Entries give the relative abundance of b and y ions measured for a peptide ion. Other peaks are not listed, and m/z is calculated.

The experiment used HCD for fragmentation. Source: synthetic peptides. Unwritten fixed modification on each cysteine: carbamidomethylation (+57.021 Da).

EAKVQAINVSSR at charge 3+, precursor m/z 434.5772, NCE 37
(175.12, 21) = y1+
(262.15, 9) = y2+
(329.18, 3) = b3+
(349.18, 52) = y3+
(448.25, 35) = y4+
(556.31, 4) = b5+
(562.29, 100) = y5+
(564.31, 6) = b11++
(627.35, 14) = b6+
(675.38, 7) = y6+
(740.43, 1) = b7+
(746.42, 4) = y7+
(874.47, 2) = y8+
(973.54, 1) = y9+

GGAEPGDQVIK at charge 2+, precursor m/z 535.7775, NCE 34
(115.05, 4) = b2+
(147.11, 9) = y1+
(186.09, 41) = b3+
(260.20, 6) = y2+
(315.13, 9) = b4+
(359.27, 3) = y3+
(378.72, 25) = y7++
(487.32, 7) = y4+
(602.35, 3) = y5+
(659.37, 12) = y6+
(756.43, 100) = y7+
(885.47, 3) = y8+

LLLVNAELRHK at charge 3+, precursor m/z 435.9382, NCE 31
(147.11, 7) = y1+
(227.18, 53) = b2+
(277.18, 1) = y4++
(284.17, 7) = y2+
(340.26, 3) = b3+
(377.22, 6) = y6++
(434.24, 44) = y7++
(440.27, 8) = y3+
(483.78, 42) = y8++
(540.32, 61) = y9++
(553.36, 28) = y4+
(596.86, 15) = y10++
(682.40, 28) = y5+
(753.44, 38) = y6+
(867.48, 100) = y7+
(966.55, 21) = y8+

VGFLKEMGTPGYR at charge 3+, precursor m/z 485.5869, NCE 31
(157.10, 11) = b2+
(175.12, 9) = y1+
(246.63, 55) = y4++
(297.16, 1) = y5++
(304.17, 8) = b3+
(338.18, 3) = y2+
(395.20, 27) = y3+
(417.25, 2) = b4+
(492.26, 100) = y4+
(519.76, 14) = y9++
(559.29, 2) = b11++
(576.30, 9) = y10++
(593.30, 4) = y5+
(640.82, 3) = b12++
(649.83, 7) = y11++
(650.33, 23) = y6+
(674.39, 5) = b6+
(678.34, 30) = y12++
(781.37, 17) = y7+
(862.45, 10) = b8+
(910.41, 24) = y8+
(963.50, 3) = b9+
(1038.50, 6) = y9+

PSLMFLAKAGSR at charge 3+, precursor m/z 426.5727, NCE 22
(185.09, 10) = b2+
(259.66, 5) = y5++
(295.17, 5) = y6++
(298.18, 3) = b3+
(319.17, 8) = y3+
(351.72, 2) = y7++
(390.21, 22) = y4+
(425.25, 11) = y8++
(429.22, 2) = b4+
(480.27, 2) = b9++
(490.77, 19) = y9++
(518.30, 10) = y5+
(547.31, 48) = y10++
(576.29, 7) = b5+
(589.34, 9) = y6+
(590.83, 100) = y11++
(689.37, 4) = b6+
(702.43, 4) = y7+
(760.41, 3) = b7+
(849.49, 2) = y8+
(980.53, 1) = y9+

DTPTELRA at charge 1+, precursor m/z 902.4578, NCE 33
(217.08, 1) = b2+
(246.16, 4) = y2+
(359.24, 36) = y3+
(415.18, 3) = b4+
(488.28, 2) = y4+
(544.22, 5) = b5+
(657.31, 3) = b6+
(686.38, 11) = y6+
(787.43, 100) = y7+
(813.41, 9) = b7+

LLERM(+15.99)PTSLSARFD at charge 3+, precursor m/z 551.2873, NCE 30
(134.04, 34) = y1+
(227.18, 23) = b2+
(330.18, 8) = b5++
(429.23, 9) = b7++
(472.75, 8) = b8++
(508.25, 12) = y4+
(595.28, 76) = y5+
(659.35, 18) = b5+
(708.37, 22) = y6+
(713.34, 100) = y12++
(769.89, 38) = y13++
(795.40, 82) = y7+
(944.49, 11) = b8+

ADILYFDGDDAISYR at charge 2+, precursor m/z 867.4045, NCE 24
(175.12, 4) = y1+
(300.16, 60) = b3+
(338.18, 3) = y2+
(413.24, 36) = b4+
(425.21, 24) = y3+
(506.22, 3) = y9++
(538.30, 5) = y4+
(576.30, 26) = b5+
(579.76, 3) = y10++
(609.34, 6) = y5+
(661.29, 7) = y11++
(717.83, 9) = y12++
(723.37, 9) = b6+
(724.36, 8) = y6+
(774.37, 5) = y13++
(838.40, 4) = b7+
(839.39, 6) = y7+
(896.41, 30) = y8+
(1010.45, 3) = b9+
(1011.44, 55) = y9+
(1158.51, 100) = y10+
(1196.51, 4) = b11+
(1309.59, 3) = b12+
(1321.57, 81) = y11+
(1434.65, 13) = y12+

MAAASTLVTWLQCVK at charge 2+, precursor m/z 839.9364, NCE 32
(147.11, 12) = y1+
(203.08, 56) = b2+
(246.18, 7) = y2+
(274.12, 99) = b3+
(345.16, 28) = b4+
(406.21, 41) = y3+
(432.19, 5) = b5+
(533.24, 6) = b6+
(534.27, 37) = y4+
(646.32, 6) = b7+
(647.35, 45) = y5+
(745.39, 3) = b8+
(833.43, 45) = y6+
(846.44, 3) = b9+
(934.48, 100) = y7+
(1033.55, 87) = y8+
(1146.63, 40) = y9+
(1247.68, 32) = y10+
(1334.71, 49) = y11+
(1405.75, 17) = y12+
(1476.79, 13) = y13+

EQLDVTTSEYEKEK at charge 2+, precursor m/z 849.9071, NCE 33
(147.11, 7) = y1+
(258.11, 73) = b2+
(276.16, 10) = y2+
(371.19, 7) = b3+
(404.25, 32) = y3+
(486.22, 11) = b4+
(533.29, 19) = y4+
(557.77, 5) = y9++
(585.29, 5) = b5+
(607.30, 5) = y10++
(664.81, 3) = y11++
(696.36, 24) = y5+
(721.36, 10) = y12++
(825.40, 12) = y6+
(912.43, 32) = y7+
(1013.48, 45) = y8+
(1114.53, 100) = y9+
(1213.59, 34) = y10+
(1328.62, 50) = y11+
(1441.71, 30) = y12+

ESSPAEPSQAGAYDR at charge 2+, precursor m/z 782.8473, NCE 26
(175.12, 3) = y1+
(290.15, 2) = y2+
(304.11, 1) = b3+
(453.21, 4) = y3+
(472.20, 3) = b5+
(482.73, 6) = y9++
(524.25, 1) = y4+
(547.25, 3) = y10++
(581.27, 7) = y5+
(601.25, 11) = b6+
(631.29, 56) = y12++
(652.30, 7) = y6+
(674.81, 15) = y13++
(780.36, 2) = y7+
(867.40, 2) = y8+
(964.45, 100) = y9+
(1093.49, 12) = y10+
(1164.53, 4) = y11+
(1261.58, 8) = y12+